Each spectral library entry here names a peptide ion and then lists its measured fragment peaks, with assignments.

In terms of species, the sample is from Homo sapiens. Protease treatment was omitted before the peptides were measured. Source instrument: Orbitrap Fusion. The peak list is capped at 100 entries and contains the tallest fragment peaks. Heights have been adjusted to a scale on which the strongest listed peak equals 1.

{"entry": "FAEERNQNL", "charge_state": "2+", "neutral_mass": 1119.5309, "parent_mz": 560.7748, "mz": [86.097,120.081,173.479,191.120,219.115,246.147,486.717,496.224,519.899,537.910,538.270,543.753,551.772,633.304,644.353,700.339,747.343,771.344,772.332,773.397,842.382,843.367,847.410,875.410,884.425,885.416,902.440,956.451,973.476,989.451,990.437,1103.525,1120.548], "y": [0.043,0.184,0.011,0.066,0.040,0.012,0.015,0.014,0.019,0.017,0.024,0.014,0.014,0.011,0.023,0.011,0.011,0.011,0.031,0.040,0.011,0.021,0.016,0.043,0.012,0.024,0.137,0.013,0.066,0.090,0.079,0.119,1.000], "annotation": ["imm. L/I","imm. F","","a2","b2","y2","b8-NH3++","","","","","","precursor-H2O++","b5","y5","","b6","","","y6","","","a7","b7","y7-H2O","y7-NH3","y7","y8-NH3","y8","b8","","","precursor"]}
Match confidence: very high, 99%

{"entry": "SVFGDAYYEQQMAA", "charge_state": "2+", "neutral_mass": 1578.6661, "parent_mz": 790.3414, "mz": [97.304,97.772,98.176,101.071,102.920,104.053,105.944,106.576,108.903,111.110,113.704,120.080,136.076,141.724,143.897,147.299,159.113,161.092,161.196,169.404,172.253,173.128,173.478,173.488,175.089,185.127,187.108,198.793,201.088,240.098,257.125,265.121,299.140,320.125,334.175,391.160,420.574,506.221,528.050,547.250,559.253,566.473,566.612,566.665,576.310,577.263,644.779,647.342,677.290,682.092,712.339,722.318,740.326,840.358,903.386,1003.416,1004.407,1032.433,1132.608,1150.609,1160.497,1288.551,1340.152,1419.597,1490.625], "y": [0.026,0.023,0.024,0.050,0.021,0.144,0.027,0.023,0.023,0.025,0.030,0.186,0.170,0.030,0.028,0.032,0.227,0.212,0.042,0.037,0.038,0.046,0.246,0.200,0.063,0.045,0.110,0.044,0.045,0.109,0.097,0.048,0.055,0.183,0.081,0.066,0.059,0.067,0.062,0.103,0.135,0.075,0.067,0.078,0.067,0.143,0.299,0.071,0.121,0.065,0.063,0.103,0.212,0.146,0.168,0.091,0.085,0.138,0.083,0.329,0.110,0.450,0.089,1.000,0.984], "annotation": ["","","","imm. Q","","imm. M","","","","","","imm. F","imm. Y","","","","a2","y2","","","","","","","","","b2","","","","int QQ","","","int FGD","b3","int FGDA","","b5","","","b6-H2O","","","","","b6","","","y6","","","b7-H2O","b7","y7","b8","y8","","b9","","","b10","b11","","b12","b13"]}
Match confidence: very high, 99%